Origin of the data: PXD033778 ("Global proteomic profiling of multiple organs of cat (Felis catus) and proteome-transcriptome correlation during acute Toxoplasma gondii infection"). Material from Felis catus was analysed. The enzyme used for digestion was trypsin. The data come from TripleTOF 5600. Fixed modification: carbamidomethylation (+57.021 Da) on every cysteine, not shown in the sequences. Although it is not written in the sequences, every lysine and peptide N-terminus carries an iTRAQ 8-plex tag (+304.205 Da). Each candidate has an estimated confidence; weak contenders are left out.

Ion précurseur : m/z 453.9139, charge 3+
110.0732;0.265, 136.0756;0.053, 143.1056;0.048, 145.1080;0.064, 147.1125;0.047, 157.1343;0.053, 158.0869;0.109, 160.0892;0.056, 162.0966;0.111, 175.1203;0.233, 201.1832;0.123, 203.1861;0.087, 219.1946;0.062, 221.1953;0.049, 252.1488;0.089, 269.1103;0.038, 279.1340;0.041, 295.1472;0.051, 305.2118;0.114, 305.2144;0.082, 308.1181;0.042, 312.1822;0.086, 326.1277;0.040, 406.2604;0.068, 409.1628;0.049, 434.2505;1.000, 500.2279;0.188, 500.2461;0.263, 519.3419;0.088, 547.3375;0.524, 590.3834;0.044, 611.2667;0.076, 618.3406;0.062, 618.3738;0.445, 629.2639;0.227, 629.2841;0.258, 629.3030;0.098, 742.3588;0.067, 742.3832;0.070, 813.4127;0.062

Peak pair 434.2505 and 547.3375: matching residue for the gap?
That is a gap of 113.0870, so it matches leucine or isoleucine (L/I) (residue mass 113.0841).

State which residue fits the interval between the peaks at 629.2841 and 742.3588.
That is a gap of 113.0747, so it matches leucine or isoleucine (L/I) (residue mass 113.0841).

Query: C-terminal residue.
It is arginine (R).

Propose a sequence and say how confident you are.
ELAIEGMHR
Assignment confidence: secure, 99%

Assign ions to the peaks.
* 434.2505 = b1
* 547.3375 = b2
* 618.3738 = b3
* 110.0732 = imm(H)
* 500.2461 = y4
* 629.2841 = y5
* 175.1203 = y1
* 519.3419 = a2
* 312.1822 = y2
* 305.2144 = cleaved tag
* 611.2667 = y5-H2O
* 406.2604 = a1
* 742.3588 = y6
* 813.4127 = y7
* 295.1472 = y2-NH3
* 590.3834 = a3
* 326.1277 = int GMH

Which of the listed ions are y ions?
y1, y2, y4, y5, y6 and y7.

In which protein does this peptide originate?
leucine--tRNA ligase (LARS1, A0ABI7Y1U2), residues 837 to 845.

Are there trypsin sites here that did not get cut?
No.